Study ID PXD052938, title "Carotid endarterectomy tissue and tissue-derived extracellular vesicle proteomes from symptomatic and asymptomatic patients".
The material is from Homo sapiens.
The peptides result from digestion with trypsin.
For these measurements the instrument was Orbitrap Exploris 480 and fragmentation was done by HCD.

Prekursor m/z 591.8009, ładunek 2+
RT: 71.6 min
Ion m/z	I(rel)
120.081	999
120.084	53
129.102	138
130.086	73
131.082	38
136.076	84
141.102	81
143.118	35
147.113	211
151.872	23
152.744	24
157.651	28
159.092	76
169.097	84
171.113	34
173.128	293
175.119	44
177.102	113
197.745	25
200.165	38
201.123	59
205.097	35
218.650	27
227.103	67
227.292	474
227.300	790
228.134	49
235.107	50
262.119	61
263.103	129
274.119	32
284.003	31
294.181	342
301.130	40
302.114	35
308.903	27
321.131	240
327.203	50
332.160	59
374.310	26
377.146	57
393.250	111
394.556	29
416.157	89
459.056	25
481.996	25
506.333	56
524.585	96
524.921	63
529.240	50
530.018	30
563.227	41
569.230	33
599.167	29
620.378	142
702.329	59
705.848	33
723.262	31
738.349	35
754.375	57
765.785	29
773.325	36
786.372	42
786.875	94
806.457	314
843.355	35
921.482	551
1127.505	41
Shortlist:
1) GGFDWNLVFK [99%]
Modified residues: none
Elemental formula: C58H79N13O14
Monoisotopic mass: 1181.5869 Da
Share of listed intensity explained: 53%
Bonds covered: 7 of 9
From protein: Polypeptide N-acetylgalactosaminyltransferase 2 (GALNT2, Q10471)
Residues: 272-281
Organism: Homo sapiens
Neutral mass: 1181.587 Da
Fragment assignments: 147.113 [y_1+], 294.181 [y_2+], 393.250 [y_3+], 506.333 [y_4+], 620.378 [y_5+], 806.457 [y_6+], 921.482 [y_7+], 262.119 [b_3+], 377.146 [b_4+], 563.227 [b_5+], 129.102 [y_1-H2O+], 130.086 [y_1-NH3+], 773.325 [b_7-NH3+], 177.102 [internal-GF-CO], 205.097 [internal-GF], 228.134 [internal-NL], 235.107 [internal-FD-CO], 263.103 [internal-FD], 274.119 [internal-DW-CO], 301.130 [internal-WN], 302.114 [internal-DW], 327.203 [internal-NLV], 416.157 [internal-DWN], 529.240 [internal-DWNL], 120.081 [F immonium], 159.092 [W immonium]